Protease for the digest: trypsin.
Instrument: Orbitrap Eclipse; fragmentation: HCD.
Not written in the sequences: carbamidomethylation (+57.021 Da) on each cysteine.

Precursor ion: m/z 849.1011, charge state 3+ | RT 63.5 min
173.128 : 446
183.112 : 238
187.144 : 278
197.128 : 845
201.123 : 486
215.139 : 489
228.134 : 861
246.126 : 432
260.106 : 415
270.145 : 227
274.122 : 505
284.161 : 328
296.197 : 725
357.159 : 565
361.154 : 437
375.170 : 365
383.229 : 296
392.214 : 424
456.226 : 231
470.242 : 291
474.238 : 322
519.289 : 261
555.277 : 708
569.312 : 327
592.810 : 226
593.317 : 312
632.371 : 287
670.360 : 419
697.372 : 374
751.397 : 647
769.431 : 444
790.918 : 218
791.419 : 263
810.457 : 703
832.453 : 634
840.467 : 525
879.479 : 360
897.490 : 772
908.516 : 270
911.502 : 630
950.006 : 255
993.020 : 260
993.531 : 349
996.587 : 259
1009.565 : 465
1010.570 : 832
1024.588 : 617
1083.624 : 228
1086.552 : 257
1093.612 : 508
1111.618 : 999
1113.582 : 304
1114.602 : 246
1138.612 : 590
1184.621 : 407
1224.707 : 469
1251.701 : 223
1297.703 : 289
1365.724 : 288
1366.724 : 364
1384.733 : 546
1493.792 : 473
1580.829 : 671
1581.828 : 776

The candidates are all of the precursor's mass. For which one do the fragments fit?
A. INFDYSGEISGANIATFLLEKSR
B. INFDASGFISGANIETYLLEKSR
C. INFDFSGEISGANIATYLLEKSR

Option B.

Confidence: 99%
Explained peaks:
y4: 519.29
y5 +L: 632.37
y7 +YL: 908.52
y8 +T: 1009.57
y9 +E: 1138.61
y10 +I: 1251.70
y11 +N: 1365.72
y13 +GA: 1493.79
y14 +S: 1580.83
y14^2: 790.92
y18^2: 993.02
b2 +IN: 228.13
y14^2 M+1: 791.42
y11 M+1: 1366.72
y14 M+1: 1581.83